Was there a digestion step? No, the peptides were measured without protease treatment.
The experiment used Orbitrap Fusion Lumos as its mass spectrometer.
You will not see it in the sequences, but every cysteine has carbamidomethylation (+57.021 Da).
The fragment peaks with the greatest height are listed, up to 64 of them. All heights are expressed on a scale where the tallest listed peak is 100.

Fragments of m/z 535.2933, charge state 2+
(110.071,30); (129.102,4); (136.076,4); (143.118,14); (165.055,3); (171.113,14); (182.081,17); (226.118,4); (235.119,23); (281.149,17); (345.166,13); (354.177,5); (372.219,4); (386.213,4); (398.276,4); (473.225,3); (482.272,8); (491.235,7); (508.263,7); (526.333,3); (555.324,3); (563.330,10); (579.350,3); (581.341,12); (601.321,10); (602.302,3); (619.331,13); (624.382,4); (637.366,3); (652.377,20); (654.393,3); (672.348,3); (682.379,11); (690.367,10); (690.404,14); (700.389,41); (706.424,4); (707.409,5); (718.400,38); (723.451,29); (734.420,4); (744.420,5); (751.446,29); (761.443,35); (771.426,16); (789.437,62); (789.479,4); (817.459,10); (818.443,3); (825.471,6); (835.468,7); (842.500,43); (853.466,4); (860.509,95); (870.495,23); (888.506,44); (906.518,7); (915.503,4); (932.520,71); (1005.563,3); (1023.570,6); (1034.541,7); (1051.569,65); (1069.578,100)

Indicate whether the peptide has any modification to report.
No modification to report.

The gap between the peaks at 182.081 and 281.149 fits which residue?
Gap 99.068: valine (V), residue mass 99.068.

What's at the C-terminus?
Y = tyrosine.

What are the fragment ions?
y1 182.081; y2 281.149; y5 579.350; y6 707.409; y7 835.468; y8 932.520; b2 235.119; b4 491.235; b5 619.331; b6 718.400; b7 789.437; b8 888.506; y7-NH3 818.443; b3-H2O 345.166; b4-H2O 473.225; b5-H2O 601.321; b5-NH3 602.302; b6-H2O 700.389; b7-H2O 771.426; b7-H2O^2 386.213; b8-H2O 870.495; a6 690.404; a7 761.443; a8 860.509; parent 1069.578; int. VA-CO 143.118; int. VA 171.113; int. PQ 226.118; int. PQQ 354.177; int. KVAV 398.276; int. PQQK 482.272; int. PQQKV 581.341; int. PQQKVA 652.377; immonium H 110.071; immonium Y 136.076

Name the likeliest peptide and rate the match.
* HPQQKVAVY, 99%

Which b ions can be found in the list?
b2, b4, b5, b6, b7 and b8.

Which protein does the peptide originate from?
Tumor necrosis factor receptor type 1-associated DEATH domain protein (TRADD, Q15628, Homo sapiens), residues 34 to 42.

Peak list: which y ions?
y1, y2, y5, y6, y7 and y8.

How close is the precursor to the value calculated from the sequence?
The computed m/z is 535.2931; the error is therefore +0.4 ppm.